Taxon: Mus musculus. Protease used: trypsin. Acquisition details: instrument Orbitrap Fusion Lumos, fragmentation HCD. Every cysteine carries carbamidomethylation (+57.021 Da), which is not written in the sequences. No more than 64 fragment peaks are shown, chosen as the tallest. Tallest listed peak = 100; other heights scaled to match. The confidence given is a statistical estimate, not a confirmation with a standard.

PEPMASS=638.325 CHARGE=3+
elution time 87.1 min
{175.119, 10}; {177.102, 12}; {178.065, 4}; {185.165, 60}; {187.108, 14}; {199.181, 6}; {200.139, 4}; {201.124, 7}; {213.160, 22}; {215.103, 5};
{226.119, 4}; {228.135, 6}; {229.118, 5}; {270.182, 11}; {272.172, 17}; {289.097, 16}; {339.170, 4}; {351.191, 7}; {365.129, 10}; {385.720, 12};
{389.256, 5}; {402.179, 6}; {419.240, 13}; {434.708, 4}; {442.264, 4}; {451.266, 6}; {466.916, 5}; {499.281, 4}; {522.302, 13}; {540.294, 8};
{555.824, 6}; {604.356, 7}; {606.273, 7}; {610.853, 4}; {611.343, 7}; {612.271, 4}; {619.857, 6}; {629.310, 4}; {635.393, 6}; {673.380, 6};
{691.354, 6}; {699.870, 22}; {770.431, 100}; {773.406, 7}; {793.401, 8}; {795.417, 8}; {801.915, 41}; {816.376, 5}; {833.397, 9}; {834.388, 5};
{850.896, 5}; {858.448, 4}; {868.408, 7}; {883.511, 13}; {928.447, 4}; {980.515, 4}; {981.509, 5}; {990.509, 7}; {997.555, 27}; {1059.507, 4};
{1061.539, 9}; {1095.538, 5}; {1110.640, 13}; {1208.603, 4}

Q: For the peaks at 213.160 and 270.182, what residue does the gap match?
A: The residue mass of glycine (G) is 57.021, which matches the gap of 57.022.

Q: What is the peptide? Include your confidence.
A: VLGFCQLNLPS[+79.9663]GKFPR - 0.99

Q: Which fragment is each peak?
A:
y1+: 175.119
a2+: 185.165
internal-LN-CO: 200.139
b2+: 213.160
internal-LN: 228.135
b3+: 270.182
y2+: 272.172
internal-CQ: 289.097
internal-GFC: 365.129
y7-H3PO4++: 385.720
internal-CQL: 402.179
y3+: 419.240
y7++: 434.708
y8-H3PO4++: 442.264
y9-H3PO4++: 499.281
y10-H3PO4++: 555.824
y5+: 604.356
y11-H3PO4++: 619.857
y6-H3PO4+: 673.380
y12-H3PO4++: 699.870
y7-H3PO4+: 770.431
y13-H3PO4++: 773.406
y14-H3PO4++: 801.915
y14++: 850.896
y7+: 868.408
y8-H3PO4+: 883.511
y9-H3PO4+: 997.555
y9+: 1095.538
y10-H3PO4+: 1110.640

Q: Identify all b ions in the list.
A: b2 and b3.

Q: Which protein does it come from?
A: Sodium/potassium-transporting ATPase subunit alpha-2 (Atp1a2, Q6PIE5), residues 549 to 564.

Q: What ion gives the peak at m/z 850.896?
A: The peak at m/z 850.896 is assigned to y14++, which represents the last 14 residues (GFCQLNLPSGKFPR), charge 2+.

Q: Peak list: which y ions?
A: y1, y2, y3, y5, y7, y9 and y14.